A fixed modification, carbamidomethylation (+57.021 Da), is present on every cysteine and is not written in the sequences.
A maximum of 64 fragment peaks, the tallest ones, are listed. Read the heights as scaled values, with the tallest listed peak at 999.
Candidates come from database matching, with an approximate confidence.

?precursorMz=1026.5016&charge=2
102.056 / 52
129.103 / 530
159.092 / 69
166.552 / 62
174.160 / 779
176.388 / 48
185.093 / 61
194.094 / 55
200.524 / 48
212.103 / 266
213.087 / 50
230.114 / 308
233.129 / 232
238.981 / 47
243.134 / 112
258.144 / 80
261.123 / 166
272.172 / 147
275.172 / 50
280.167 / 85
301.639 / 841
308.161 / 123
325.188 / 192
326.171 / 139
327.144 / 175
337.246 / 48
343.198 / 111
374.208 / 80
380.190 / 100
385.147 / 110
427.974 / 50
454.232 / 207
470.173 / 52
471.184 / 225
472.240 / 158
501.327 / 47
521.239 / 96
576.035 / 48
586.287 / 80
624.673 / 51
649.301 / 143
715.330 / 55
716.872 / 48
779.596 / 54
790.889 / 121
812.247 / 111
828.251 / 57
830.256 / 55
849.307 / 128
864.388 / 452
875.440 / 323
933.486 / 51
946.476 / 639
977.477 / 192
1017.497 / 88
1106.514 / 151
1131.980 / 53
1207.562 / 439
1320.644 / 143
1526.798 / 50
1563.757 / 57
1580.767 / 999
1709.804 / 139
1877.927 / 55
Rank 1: QTLEPYLTEISQQMDQK (prob. 99%)
Chemical formula: C88H142N22O32S
Theoretical neutral mass: 2050.9881 Da
Intensity explained: 53%
Cleavages seen: 11 of 16
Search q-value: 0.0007
Neutral mass: 2050.989 Da
Matched peaks: y2 = 275.172 | y4 = 521.239 | y5 = 649.301 | y7 = 864.388 | y8 = 977.477 | y9 = 1106.514 | y10 = 1207.562 | y11 = 1320.644 | y13 = 1580.767 | y13^2+ = 790.889 | y14 = 1709.804 | b2 = 230.114 | b3 = 343.198 | b4 = 472.240 | y1-H2O = 129.103 | y2-NH3 = 258.144 | b2-H2O = 212.103 | b2-NH3 = 213.087 | b3-H2O = 325.188 | b3-NH3 = 326.171 | b4-H2O = 454.232 | b6-NH3 = 715.330 | parent-H2O^2+ = 1017.497 | int(PY-CO) = 233.129 | int(LE) = 243.134 | int(PY) = 261.123 | int(PYL) = 374.208 | immonium E = 102.056

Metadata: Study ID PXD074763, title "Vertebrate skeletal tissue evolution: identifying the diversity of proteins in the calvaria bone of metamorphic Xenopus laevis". Sample origin: Xenopus laevis. Conditions of this sample: material: calvaria bone (frontoparietal); time: stage NF60 (metamorphic tadpole). Peptides were produced with trypsin as the protease. Instrument: Q Exactive HF-X. Fragment m/z values are singly charged equivalents where a charge could be assigned, and as recorded otherwise.